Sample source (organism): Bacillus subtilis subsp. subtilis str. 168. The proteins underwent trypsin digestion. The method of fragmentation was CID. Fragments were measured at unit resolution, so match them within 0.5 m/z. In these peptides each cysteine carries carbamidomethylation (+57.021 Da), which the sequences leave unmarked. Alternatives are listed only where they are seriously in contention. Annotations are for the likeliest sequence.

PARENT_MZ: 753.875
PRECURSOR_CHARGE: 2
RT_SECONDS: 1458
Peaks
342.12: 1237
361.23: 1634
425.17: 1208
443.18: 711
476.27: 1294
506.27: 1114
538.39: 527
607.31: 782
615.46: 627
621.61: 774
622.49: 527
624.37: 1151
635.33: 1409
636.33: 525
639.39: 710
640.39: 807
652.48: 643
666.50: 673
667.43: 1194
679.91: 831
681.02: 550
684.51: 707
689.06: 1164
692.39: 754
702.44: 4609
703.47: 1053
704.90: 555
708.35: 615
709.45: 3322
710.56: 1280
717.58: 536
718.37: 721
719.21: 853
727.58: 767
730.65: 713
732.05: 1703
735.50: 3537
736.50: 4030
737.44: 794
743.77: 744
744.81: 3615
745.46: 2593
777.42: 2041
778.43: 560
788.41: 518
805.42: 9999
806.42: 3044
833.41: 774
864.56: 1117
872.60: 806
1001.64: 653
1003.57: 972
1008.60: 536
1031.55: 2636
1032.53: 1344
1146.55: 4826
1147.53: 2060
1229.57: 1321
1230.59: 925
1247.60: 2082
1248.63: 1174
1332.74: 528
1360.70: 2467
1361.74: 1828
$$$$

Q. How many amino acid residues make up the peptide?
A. Peptide length = 13 residues.

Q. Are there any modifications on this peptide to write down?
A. No, nothing to report.

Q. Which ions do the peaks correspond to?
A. y3 361.23 | y4 476.27 | b4 506.27 | a5 607.31 | b11++ 624.37 | b5 635.33 | b5 isotope 636.33 | y6-H2O 684.51 | b6 692.39 | y6 702.44 | y6 isotope 703.47 | precursor-H2O++ 744.81 | a7 777.42 | b7-NH3 788.41 | b7 805.42 | b7 isotope 806.42 | y8 872.60 | y9 1001.64 | a9 1003.57 | b9 1031.55 | b9 isotope 1032.53 | b10 1146.55 | b10 isotope 1147.53 | b11-H2O 1229.57 | b11 1247.60 | b11 isotope 1248.63 | b12 1360.70 | b12 isotope 1361.74

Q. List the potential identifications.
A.
#1 RYGEEGLPEDTIK (0.99)